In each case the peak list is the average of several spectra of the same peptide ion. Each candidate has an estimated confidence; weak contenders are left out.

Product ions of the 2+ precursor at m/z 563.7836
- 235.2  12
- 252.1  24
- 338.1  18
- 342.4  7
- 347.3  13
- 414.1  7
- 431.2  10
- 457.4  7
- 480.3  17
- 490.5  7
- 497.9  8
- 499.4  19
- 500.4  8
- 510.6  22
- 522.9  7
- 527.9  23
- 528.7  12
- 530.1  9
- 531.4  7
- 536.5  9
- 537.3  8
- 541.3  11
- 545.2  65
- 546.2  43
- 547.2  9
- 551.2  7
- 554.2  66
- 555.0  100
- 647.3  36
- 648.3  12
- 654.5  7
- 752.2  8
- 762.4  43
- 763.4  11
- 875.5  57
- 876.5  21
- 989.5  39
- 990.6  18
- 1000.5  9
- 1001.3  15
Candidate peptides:
  HNIDSANLSR, near certain
Chemical formula: C45H75N17O17 | Bonds covered: 5 of 9 | Protein: Uncharacterized ATP-dependent helicase C29A10.10c (SPBC29A10.10c, O94387) | Protein's organism: Schizosaccharomyces pombe
Annotation: {"235.2": "b2-NH3", "252.1": "b2", "347.3": "b3-H2O", "480.3": "b4", "555.0": "prec-H2O^2", "647.3": "y6", "648.3": "y6 M+1", "752.2": "b7", "762.4": "y7", "763.4": "y7 M+1", "875.5": "y8", "876.5": "y8 M+1", "989.5": "y9", "990.6": "y9 M+1"}

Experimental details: The biological material was derived from Schizosaccharomyces pombe. The method of fragmentation was CID. The fragment scans are low resolution (about ±0.5 m/z).